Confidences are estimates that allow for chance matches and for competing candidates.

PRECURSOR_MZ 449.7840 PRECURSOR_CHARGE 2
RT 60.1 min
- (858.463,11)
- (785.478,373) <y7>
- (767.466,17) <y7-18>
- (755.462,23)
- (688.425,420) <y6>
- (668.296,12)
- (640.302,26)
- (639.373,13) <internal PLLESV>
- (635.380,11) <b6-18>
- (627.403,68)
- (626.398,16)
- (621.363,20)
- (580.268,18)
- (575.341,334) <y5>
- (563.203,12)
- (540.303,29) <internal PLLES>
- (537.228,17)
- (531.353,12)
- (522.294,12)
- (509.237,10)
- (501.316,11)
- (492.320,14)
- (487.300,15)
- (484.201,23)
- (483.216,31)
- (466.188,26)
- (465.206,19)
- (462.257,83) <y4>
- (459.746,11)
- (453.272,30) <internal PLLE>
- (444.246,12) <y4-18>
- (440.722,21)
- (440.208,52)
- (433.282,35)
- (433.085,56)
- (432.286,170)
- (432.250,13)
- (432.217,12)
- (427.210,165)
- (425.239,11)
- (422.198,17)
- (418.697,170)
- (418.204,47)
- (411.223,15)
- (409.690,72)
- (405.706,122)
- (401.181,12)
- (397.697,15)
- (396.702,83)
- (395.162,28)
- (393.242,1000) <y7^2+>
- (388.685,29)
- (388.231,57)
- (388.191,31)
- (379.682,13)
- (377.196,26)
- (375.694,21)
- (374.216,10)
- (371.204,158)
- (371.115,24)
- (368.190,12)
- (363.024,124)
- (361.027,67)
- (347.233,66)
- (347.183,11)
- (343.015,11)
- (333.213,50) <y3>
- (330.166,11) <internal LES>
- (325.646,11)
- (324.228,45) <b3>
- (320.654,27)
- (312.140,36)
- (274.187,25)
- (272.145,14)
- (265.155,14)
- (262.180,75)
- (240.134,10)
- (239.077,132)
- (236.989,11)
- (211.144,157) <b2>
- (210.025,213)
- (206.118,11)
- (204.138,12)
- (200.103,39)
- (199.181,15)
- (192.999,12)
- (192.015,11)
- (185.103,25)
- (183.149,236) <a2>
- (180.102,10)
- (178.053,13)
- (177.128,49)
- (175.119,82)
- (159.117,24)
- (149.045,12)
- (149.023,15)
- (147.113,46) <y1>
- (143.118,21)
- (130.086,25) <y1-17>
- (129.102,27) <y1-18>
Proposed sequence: LPLLESVK
Reliability: 0.99
Mods: none | Error: -0.1 ppm | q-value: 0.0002 | Source protein: Beta sliding clamp (dnaN, A0A916KMT6) | Residues: 182-189 | Organism: Dehalococcoides mccartyi | Neutral mass: 897.553 Da | Order not shown by the fragments: S6-V7

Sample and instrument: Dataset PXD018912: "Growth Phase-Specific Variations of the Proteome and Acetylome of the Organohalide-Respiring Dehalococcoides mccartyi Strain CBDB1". The sample material stems from Dehalococcoides mccartyi CBDB1. Sample conditions: strain: CBDB1; material: cells; medium: carbonate-buffered synthetic medium with acetate, hydrogen and 1,2,3-trichlorobenzene. The proteins had been digested by trypsin.